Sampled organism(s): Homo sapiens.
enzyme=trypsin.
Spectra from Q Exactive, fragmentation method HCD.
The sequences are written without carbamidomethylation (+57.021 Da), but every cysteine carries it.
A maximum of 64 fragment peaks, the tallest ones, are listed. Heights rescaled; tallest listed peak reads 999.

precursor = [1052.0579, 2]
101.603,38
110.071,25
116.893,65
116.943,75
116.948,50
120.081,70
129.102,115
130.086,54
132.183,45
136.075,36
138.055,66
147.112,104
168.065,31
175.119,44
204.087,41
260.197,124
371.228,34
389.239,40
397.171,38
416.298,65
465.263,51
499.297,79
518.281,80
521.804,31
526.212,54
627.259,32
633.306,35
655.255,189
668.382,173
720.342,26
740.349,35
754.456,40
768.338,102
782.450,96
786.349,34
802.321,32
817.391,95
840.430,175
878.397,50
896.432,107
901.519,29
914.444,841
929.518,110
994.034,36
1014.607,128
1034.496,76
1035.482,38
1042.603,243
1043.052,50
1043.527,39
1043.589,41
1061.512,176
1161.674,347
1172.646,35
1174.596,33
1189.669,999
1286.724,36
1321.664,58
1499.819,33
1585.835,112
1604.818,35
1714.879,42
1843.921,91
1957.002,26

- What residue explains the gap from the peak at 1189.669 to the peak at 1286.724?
  The step is 97.055; proline (P) has residue mass 97.053 and matches it.

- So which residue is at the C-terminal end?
  Lysine, symbol K.

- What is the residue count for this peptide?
  Residues: 19.

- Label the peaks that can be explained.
  1189.669 (b11), 914.444 (y8), 1161.674 (a11), 1042.603 (b10), 655.255 (int PPSDEQ[Deamidated]), 1061.512 (y9), 1014.607 (a10), 260.197 (y2), 129.102 (y1-H2O), 1585.835 (b15), 929.518 (b9), 896.432 (y8-H2O), 147.112 (y1), 782.450 (b8), 817.391 (y7), 1843.921 (b17), 518.281 (y4), 499.297 (b5), 120.081 (Imm-F), 1321.664 (y11), 130.086 (y1-NH3), 526.212 (int PPSDE), 465.263 (b9^2+), 1043.052 (parent-H2O^2+), 1714.879 (b16), 389.239 (y3), 754.456 (a8), 397.171 (int PPSD), 1286.724 (b12), 1604.818 (y14), 633.306 (y5), 1172.646 (b11-NH3), 371.228 (y3-H2O), 1174.596 (y10), 521.804 (b10^2+), 901.519 (a9), 720.342 (y6), 1957.002 (b18)

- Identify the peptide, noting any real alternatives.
  1. RTVAAPSVFIFPPSDEQ[Deamidated]LK | 99%

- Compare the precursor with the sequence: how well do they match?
  Compared with the calculated m/z (1052.0597), the error amounts to -1.7 ppm.

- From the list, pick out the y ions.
  y1, y2, y3, y4, y5, y6, y7, y8, y9, y10, y11 and y14.

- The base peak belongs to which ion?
  The ion observed at m/z 1189.669 is b11. It represents the first 11 residues (RTVAAPSVFIF), charge 1+.

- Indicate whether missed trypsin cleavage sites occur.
  Missed cleavage count: 1; located after R1.